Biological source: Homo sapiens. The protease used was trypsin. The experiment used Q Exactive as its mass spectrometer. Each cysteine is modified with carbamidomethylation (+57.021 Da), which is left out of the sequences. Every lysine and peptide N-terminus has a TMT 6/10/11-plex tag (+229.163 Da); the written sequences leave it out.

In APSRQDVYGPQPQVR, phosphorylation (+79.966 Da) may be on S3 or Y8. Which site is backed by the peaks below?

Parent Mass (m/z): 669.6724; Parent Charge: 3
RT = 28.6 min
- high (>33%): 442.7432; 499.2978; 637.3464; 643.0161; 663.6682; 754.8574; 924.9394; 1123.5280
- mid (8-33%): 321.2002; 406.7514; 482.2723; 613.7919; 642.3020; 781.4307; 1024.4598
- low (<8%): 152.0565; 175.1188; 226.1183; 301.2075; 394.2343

When tested against b6++ at 442.7432, y8 at 1024.4598 and y9 at 1123.5280, the placement at Y8 holds and the placement at S3 does not. The modified site is Y8, giving APSRQDVY[Phospho]GPQPQVR.

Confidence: 99%
Peaks accounted for:
175.1188,y1
226.1183,int PQ
301.2075,b1
321.2002,b4++
442.7432,b6++
482.2723,y4-NH3
499.2978,y4
613.7919,b8++
642.3020,b9++
663.6682,prec-H2O+++
754.8574,b11++
781.4307,y7
1024.4598,y8
1123.5280,y9